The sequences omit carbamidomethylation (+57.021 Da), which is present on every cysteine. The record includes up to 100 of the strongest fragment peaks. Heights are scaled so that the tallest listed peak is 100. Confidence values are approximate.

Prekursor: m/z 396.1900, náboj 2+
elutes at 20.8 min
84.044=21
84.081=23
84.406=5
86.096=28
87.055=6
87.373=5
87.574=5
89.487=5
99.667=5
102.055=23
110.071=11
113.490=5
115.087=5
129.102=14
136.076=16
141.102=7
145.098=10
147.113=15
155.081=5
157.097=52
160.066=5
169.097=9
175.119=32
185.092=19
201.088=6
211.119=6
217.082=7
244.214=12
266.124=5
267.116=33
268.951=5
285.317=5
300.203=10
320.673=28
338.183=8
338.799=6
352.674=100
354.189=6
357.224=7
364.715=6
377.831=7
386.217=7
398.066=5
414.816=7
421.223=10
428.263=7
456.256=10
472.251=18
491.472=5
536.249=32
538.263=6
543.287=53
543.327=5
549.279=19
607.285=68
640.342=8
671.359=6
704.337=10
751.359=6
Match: SPADM(+15.99)VR [0.99]
PTMs: oxidation on M5
Molecular formula: C31H54N10O12S
Calculated mass: 790.3643 Da
Matched intensity: 50%
Bonds covered: 5 of 6
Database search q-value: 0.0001
Precursor neutral mass: 790.365 Da
Order not fixed by the main ion series: M5-V6
Annotation: y1 (175.119), y3 (421.223), y4 (536.249), y5 (607.285), y6 (704.337), y6^2+ (352.674), b2 (185.092), y3-CH4SO (357.224), y4-CH4SO (472.251), y5-CH4SO (543.287), y6-CH4SO (640.342), y6-CH4SO^2+ (320.673), a2 (157.097)

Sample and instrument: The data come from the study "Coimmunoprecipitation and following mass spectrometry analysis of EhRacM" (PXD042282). The sample is from Entamoeba histolytica HM-1:IMSS. Sample conditions: strain: HM-1:IMSS; material: trophozoites; genotype: empty vector (pEhEx-HA mock); treatment: DSP crosslinking; medium: BIS medium; extract: anti-HA co-immunoprecipitation eluate. The enzyme used for digestion was trypsin. The instrument was Orbitrap Fusion Lumos.